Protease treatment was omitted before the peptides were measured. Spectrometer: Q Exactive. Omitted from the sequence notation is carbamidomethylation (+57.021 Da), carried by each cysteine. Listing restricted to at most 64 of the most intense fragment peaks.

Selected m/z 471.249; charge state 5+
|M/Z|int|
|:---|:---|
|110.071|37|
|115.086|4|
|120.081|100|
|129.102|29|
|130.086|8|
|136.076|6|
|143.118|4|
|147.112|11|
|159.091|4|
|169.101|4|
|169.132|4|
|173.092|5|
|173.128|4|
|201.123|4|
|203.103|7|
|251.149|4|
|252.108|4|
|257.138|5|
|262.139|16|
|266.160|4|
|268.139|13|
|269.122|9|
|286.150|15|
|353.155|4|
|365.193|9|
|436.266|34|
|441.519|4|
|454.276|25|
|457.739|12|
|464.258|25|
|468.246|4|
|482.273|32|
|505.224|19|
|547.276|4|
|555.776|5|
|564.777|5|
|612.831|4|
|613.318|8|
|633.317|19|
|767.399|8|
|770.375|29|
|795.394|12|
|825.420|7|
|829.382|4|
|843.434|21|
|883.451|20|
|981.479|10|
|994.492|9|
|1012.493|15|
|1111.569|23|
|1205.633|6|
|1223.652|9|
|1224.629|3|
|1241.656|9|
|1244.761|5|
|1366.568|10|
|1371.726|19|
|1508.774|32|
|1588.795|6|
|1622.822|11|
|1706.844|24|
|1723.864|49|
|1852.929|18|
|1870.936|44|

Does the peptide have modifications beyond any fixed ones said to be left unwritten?
No, there is none to report.

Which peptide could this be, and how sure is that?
{"ERPVFTNHFLVELHKGGEDK": "99%"}

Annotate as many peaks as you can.
Imm-H: 110.071
Imm-F: 120.081
y1-H2O: 129.102
y1-NH3: 130.086
y1: 147.112
int. LH: 251.149
int. NH: 252.108
y2: 262.139
int. HK: 266.160
b2-H2O: 268.139
b2-NH3: 269.122
b2: 286.150
int. TNH: 353.155
b3-H2O: 365.193
int. LHKG: 436.266
a4: 454.276
b4-H2O: 464.258
b4: 482.273
y5: 505.224
y10-H2O^2: 547.276
b9-H2O^2: 555.776
b9^2: 564.777
y11^2: 612.831
y6: 633.317
y7: 770.375
y8: 883.451
b8: 981.479
y9-H2O: 994.492
y9: 1012.493
y10: 1111.569
b10-NH3: 1224.629
b10: 1241.656
y12: 1371.726
y13: 1508.774
y14: 1622.822
y15-NH3: 1706.844
y15: 1723.864
y16-H2O: 1852.929
y16: 1870.936

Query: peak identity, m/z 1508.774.
m/z 1508.774 represents y13, namely the last 13 residues (HFLVELHKGGEDK), charge 1+.

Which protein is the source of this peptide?
Neuroendocrine convertase 2 (PCSK2, P16519, Homo sapiens), residues 26 to 45.

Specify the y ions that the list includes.
y1, y2, y5, y6, y7, y8, y9, y10, y11, y12, y13, y14, y15 and y16.

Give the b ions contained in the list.
b2, b4, b8, b9 and b10.